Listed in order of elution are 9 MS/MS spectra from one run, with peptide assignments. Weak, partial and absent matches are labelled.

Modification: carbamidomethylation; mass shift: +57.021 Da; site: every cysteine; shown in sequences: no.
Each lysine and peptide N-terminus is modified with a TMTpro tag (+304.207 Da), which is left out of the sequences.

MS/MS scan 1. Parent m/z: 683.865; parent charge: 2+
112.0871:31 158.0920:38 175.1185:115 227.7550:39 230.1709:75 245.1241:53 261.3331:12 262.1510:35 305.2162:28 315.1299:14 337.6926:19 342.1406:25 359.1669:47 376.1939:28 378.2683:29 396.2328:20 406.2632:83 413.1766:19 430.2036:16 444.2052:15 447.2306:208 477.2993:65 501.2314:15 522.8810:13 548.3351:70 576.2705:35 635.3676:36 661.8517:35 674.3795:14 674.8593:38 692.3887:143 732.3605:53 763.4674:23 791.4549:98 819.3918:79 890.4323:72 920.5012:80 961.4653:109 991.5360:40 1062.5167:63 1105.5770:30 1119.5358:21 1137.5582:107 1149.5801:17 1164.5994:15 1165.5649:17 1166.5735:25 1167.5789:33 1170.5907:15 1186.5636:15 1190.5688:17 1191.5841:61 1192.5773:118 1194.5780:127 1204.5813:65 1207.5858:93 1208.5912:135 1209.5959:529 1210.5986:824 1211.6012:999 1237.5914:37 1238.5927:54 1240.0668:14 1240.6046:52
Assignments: 175.12: y1 +R | 262.15: y2 +S | 376.19: y3 +N | 447.23: y4 +A | 576.27: y5 +E | 732.36: y7 +GV | 819.39: y8 +S | 890.43: y9 +A | 961.47: y10 +A | 406.26: b1 +T | 477.30: b2 +A | 548.34: b3 +A | 635.37: b4 +S | 692.39: b5 +G | 791.45: b6 +V | 920.50: b7 +E | 991.54: b8 +A | 1105.58: b9 +N | 158.09: y1-NH3 | 245.12: y2-NH3 | 359.17: y3-NH3 | 430.20: y4-NH3 | 674.38: b5-H2O | 378.27: a1 | 763.47: a6 | 674.86: parent-H2O^2 | 315.13: EAN internal | 112.09: Imm-R-NH3 | 305.22: intact tag
Peptide call: TAASGVEANSR, probability 0.99
PTMs: only the fixed ones

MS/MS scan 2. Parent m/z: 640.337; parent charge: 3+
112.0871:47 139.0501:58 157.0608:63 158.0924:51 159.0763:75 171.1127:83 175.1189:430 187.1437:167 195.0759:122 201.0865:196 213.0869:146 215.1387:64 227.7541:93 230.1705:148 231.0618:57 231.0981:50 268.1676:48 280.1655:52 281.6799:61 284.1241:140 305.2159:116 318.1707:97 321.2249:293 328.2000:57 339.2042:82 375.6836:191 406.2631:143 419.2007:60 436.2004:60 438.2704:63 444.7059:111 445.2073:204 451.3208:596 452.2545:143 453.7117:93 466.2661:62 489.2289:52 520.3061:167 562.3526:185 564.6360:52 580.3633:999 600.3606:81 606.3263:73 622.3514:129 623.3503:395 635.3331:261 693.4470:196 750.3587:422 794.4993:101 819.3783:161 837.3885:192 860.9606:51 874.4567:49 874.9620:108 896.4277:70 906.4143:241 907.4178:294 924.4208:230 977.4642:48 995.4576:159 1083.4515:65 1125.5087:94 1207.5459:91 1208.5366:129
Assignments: 451.32: y1 +K | 580.36: y2 +E | 693.45: y3 +I | 794.50: y4 +T | 406.26: b1 +T | 520.31: b2 +N | 635.33: b3 +D | 750.36: b4 +D | 837.39: b5 +S | 924.42: b6 +S | 995.46: b7 +A | 562.35: y2-H2O | 281.68: y2-H2O^2 | 819.38: b5-H2O | 906.41: b6-H2O | 1207.55: b9-H2O | 896.43: a6 | 159.08: SA internal | 187.14: TI-CO internal | 201.09: AE internal | 213.09: ET-H2O internal | 215.14: TI internal | 231.06: DD internal | 231.10: ET internal | 305.22: intact tag | 907.42: b6-H2O isotope
Peptide call: TNDDSSAETIEK at M+1, probability 0.99
PTMs: only the fixed ones

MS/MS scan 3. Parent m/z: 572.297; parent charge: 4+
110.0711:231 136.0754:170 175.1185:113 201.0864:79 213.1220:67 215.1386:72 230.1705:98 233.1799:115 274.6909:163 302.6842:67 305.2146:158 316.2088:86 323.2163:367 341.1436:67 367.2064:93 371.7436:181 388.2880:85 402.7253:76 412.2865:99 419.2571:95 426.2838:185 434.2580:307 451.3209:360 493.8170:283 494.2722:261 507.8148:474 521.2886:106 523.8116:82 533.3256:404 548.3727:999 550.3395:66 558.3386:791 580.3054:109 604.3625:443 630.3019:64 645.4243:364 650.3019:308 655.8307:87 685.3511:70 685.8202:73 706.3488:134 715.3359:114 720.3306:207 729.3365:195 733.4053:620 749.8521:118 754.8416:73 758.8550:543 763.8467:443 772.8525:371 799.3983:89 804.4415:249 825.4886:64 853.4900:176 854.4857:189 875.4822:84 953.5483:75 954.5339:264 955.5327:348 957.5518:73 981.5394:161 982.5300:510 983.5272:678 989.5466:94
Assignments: 451.32: y1 +K | 548.37: y2 +P | 274.69: y2^2 | 645.42: y3 +P | 323.22: y3^2 | 371.74: y4^2 +P | 655.83: y10^2 | 706.35: y11^2 +T | 434.26: b1 +E | 533.33: b2 +V | 604.36: b3 +A | 733.41: b4 +E | 804.44: b5 +A | 875.48: b6 +A | 305.21: intact tag
Peptide call: EVAEAATGEDASSPPPK with a sodium ion in place of a proton (+21.982 Da) (unlocalised), probability 0.90

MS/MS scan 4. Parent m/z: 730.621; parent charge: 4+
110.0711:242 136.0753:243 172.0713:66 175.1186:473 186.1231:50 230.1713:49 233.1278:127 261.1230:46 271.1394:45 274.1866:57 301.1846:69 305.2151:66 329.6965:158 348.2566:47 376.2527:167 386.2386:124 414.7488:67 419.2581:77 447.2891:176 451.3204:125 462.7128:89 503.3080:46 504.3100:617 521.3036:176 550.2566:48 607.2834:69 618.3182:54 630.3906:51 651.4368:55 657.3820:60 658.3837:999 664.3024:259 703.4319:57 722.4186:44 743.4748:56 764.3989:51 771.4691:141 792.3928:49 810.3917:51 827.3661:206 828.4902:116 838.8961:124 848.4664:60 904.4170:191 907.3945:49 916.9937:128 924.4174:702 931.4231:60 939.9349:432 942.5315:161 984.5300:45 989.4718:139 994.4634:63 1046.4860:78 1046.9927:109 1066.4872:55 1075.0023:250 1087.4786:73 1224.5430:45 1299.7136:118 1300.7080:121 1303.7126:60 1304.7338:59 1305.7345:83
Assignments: 175.12: y1 +R | 550.26: y4 +PYD | 607.28: y5 +G | 664.30: y6 +G | 827.37: y7 +Y | 924.42: y8 +P | 462.71: y8^2 | 1087.48: y9 +Y | 1224.54: y10 +H | 810.39: y13^2 +PR[Methyl]Q | 838.90: y14^2 +G | 904.42: y15^2 +M | 939.93: y16^2 +A | 989.47: y17^2 +V | 1046.49: y18^2 +N | 1075.00: y19^2 +G | 376.25: b1 +A | 447.29: b2 +A | 504.31: b3 +G | 658.38: b5 +PG | 771.47: b6 +L | 828.49: b7 +G | 942.53: b8 +N | 1300.71: b12 | 848.47: b15^2 +PR[Methyl]Q | 916.99: b16^2 +H | 907.39: y8-NH3 | 931.42: y16-NH3^2 | 1066.49: y19-NH3^2 | 348.26: a1 | 630.39: a5 | 743.47: a6 | 172.07: GN internal | 233.13: YP-CO internal | 261.12: YP internal | 271.14: GNV internal | 110.07: Imm-H | 136.08: Imm-Y | 305.22: intact tag | 1046.99: y18^2 isotope
Peptide call: AAGPGLGNVAMGPR[Methyl]QHYPYGGPYDR, probability 0.85
PTMs: methylation on R14

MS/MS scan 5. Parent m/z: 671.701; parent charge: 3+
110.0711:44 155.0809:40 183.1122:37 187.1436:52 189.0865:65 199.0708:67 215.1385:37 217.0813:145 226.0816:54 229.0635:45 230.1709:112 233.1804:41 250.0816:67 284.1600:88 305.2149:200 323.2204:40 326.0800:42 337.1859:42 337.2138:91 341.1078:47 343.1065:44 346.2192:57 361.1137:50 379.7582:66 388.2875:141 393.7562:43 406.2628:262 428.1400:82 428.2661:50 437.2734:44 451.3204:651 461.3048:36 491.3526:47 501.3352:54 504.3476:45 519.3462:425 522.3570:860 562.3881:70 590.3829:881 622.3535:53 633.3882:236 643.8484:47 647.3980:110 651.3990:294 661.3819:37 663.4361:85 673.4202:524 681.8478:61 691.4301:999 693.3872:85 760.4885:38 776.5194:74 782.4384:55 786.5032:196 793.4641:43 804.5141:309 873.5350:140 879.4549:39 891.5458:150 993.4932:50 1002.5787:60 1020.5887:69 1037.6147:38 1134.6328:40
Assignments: 451.32: y1 +K | 522.36: y2 +A | 651.40: y3 +E | 782.44: y4 +M | 879.45: y5 +N[Ammonia-loss] | 993.49: y6 +N | 406.26: b1 +T | 519.35: b2 +L | 590.38: b3 +A | 691.43: b4 +T | 804.51: b5 +L | 891.55: b6 +S | 1020.59: b7 +E | 1134.63: b8 +N | 504.35: y2-H2O | 633.39: y3-H2O | 501.34: b2-H2O | 673.42: b4-H2O | 786.50: b5-H2O | 873.54: b6-H2O | 1002.58: b7-H2O | 491.35: a2 | 562.39: a3 | 663.44: a4 | 776.52: a5 | 187.14: TL-CO internal | 189.09: SE-CO internal | 199.07: SE-H2O internal | 215.14: TL internal | 217.08: SE internal | 229.06: N[Ammonia-loss]M internal | 341.11: ENN[Ammonia-loss] internal | 343.11: NN[Ammonia-loss]M internal | 428.14: SENN[Ammonia-loss] internal | 305.21: intact tag
Peptide call: TLATLSENN[Ammonia-loss]MEAK, probability 0.80; else TLATLSEN[Ammonia-loss]NMEAK, probability 0.10

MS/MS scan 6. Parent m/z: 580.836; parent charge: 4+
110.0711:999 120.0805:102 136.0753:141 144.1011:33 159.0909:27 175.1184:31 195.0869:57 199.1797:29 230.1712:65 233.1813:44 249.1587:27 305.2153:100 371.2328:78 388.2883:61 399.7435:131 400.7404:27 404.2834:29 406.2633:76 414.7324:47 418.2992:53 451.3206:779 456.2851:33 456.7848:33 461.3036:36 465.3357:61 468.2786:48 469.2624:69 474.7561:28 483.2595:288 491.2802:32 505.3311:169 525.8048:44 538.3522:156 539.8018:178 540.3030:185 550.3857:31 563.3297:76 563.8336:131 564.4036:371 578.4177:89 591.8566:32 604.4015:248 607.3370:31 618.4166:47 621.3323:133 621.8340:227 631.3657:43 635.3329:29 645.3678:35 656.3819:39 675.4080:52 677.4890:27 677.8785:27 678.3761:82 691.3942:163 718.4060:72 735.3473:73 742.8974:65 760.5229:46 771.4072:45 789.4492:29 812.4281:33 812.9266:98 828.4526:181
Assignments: 451.32: y1 +K | 538.35: y2 +S | 675.41: y3 +H | 789.45: y4 +N | 406.26: b1 +T | 505.33: b2 +V | 604.40: b3 +V | 371.23: b4^2 +H | 399.74: b5^2 +G | 456.29: b6^2 +L | 563.33: b8^2 +VD | 195.09: HG internal | 110.07: Imm-H | 136.08: Imm-Y | 305.22: intact tag | 456.78: b6^2 isotope | 563.83: b8^2 isotope
Peptide call: TVVHGLVDYIQNHSK at M+2, probability 0.99
PTMs: only the fixed ones

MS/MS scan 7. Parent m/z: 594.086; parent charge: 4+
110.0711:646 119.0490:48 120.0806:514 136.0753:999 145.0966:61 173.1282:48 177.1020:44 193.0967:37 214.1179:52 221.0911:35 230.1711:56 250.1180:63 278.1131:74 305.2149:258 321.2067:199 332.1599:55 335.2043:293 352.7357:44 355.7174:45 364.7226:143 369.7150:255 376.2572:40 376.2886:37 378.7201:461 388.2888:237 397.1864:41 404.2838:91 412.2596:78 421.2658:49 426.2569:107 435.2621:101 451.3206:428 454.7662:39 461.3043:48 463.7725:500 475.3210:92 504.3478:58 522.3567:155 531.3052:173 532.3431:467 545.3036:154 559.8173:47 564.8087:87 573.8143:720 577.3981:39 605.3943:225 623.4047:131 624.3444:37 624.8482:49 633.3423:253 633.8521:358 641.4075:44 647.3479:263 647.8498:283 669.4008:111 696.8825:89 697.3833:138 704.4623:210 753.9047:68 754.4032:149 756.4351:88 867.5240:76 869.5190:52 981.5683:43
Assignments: 451.32: y1 +K | 522.36: y2 +A | 605.39: y3 +T[Dehydrated] | 704.46: y4 +V | 352.74: y4^2 | 867.52: y5 +Y | 981.57: y6 +N | 404.28: b1 +V | 475.32: b2 +A | 532.34: b3 +G | 669.40: b4 +H | 335.20: b4^2 | 756.44: b5 +S | 378.72: b5^2 | 869.52: b6 +L | 435.26: b6^2 | 463.77: b7^2 +G | 545.30: b8^2 +Y | 573.81: b9^2 +G | 647.35: b10^2 +F | 696.88: b11^2 +V | 753.90: b12^2 +N | 369.72: b5-H2O^2 | 426.26: b6-H2O^2 | 454.77: b7-H2O^2 | 564.81: b9-H2O^2 | 376.29: a1 | 504.35: a3 | 641.41: a4 | 193.10: GY-CO internal | 214.12: VN internal | 221.09: GY internal | 250.12: NY-CO internal | 278.11: NY internal | 110.07: Imm-H | 120.08: Imm-F | 136.08: Imm-Y | 305.21: intact tag | 647.85: b10^2 isotope | 697.38: b11^2 isotope
Peptide call: VAGHSLGYGFVNYVT[Dehydrated]AK, probability 0.85
PTMs: dehydration on T15

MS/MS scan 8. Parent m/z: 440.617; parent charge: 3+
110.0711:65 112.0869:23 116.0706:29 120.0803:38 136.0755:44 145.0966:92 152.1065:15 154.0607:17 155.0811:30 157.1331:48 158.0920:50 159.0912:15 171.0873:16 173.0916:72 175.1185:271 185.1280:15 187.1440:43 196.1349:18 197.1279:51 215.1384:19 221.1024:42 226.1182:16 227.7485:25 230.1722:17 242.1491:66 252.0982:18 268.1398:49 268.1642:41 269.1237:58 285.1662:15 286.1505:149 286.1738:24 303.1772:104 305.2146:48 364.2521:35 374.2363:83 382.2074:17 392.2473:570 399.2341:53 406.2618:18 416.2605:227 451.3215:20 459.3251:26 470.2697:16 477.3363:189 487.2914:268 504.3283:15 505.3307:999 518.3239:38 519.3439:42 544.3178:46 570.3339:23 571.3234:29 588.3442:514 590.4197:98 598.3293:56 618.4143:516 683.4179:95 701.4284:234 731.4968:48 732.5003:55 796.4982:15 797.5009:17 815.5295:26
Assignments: 175.12: y1 +R | 303.18: y2 +Q | 416.26: y3 +L | 588.34: y5 +TA | 701.43: y6 +L | 392.25: b1 +S | 505.33: b2 +L | 618.41: b3 +I | 731.50: b4 +L | 158.09: y1-NH3 | 285.17: y2-H2O | 286.15: y2-NH3 | 399.23: y3-NH3 | 470.27: y4-NH3 | 570.33: y5-H2O | 571.32: y5-NH3 | 683.42: y6-H2O | 796.50: y7-H2O | 364.25: a1 | 477.34: a2 | 590.42: a3 | 145.10: TA-CO internal | 155.08: TA-H2O internal | 157.13: AL-CO internal | 173.09: TA internal | 185.13: AL internal | 187.14: LT-CO internal | 197.13: LT-H2O internal | 215.14: LT internal | 242.15: LQ internal | 268.16: LTA-H2O internal | 286.17: LTA internal | 112.09: Imm-R-NH3 | 305.21: intact tag | 732.50: b4 isotope | 797.50: y7-H2O isotope
Peptide call: SLILTALQR at M+1, probability 0.99
PTMs: only the fixed ones

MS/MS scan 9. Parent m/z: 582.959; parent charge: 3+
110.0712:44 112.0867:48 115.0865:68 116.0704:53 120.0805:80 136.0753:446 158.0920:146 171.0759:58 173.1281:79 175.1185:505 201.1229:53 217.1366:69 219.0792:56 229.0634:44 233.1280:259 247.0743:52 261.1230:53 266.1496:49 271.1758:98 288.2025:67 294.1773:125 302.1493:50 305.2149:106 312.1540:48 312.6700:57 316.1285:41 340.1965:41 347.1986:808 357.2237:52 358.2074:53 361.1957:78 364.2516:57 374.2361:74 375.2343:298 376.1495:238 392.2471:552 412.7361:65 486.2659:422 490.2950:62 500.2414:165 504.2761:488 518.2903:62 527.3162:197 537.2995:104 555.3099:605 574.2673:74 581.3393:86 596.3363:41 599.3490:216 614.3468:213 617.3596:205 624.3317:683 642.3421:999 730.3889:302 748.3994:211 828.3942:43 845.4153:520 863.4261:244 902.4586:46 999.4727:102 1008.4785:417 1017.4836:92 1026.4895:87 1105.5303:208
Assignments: 175.12: y1 +R | 288.20: y2 +I | 375.23: y3 +S | 504.28: y4 +E | 617.36: y5 +L | 748.40: y6 +M | 845.42: y7 +D[Dehydrated] | 1008.48: y8 +Y | 1105.53: y9 +P | 392.25: b1 +S | 555.31: b2 +Y | 642.34: b3 +S | 902.46: b5 +PY | 999.47: b6 +D[Dehydrated] | 158.09: y1-NH3 | 271.18: y2-NH3 | 357.22: y3-H2O | 358.21: y3-NH3 | 486.27: y4-H2O | 599.35: y5-H2O | 730.39: y6-H2O | 828.39: y7-NH3 | 537.30: b2-H2O | 624.33: b3-H2O | 364.25: a1 | 527.32: a2 | 614.35: a3 | 173.13: SI-CO internal | 201.12: SI internal | 229.06: D[Dehydrated]M internal | 233.13: PY-CO internal | 261.12: PY internal | 112.09: Imm-R-NH3 | 136.08: Imm-Y | 305.21: intact tag
Peptide call: SYSPYD[Dehydrated]MLESIR, probability 0.85
PTMs: dehydration on D6

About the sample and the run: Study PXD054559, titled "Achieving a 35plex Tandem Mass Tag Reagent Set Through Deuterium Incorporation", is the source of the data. The sample originates from Homo sapiens. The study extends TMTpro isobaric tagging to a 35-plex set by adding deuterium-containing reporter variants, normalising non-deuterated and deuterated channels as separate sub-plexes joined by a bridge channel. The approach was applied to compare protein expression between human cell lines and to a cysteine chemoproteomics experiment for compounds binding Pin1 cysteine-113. Recorded for this sample: material: cells. Protein digestion was performed with trypsin. The fragmentation method was HCD.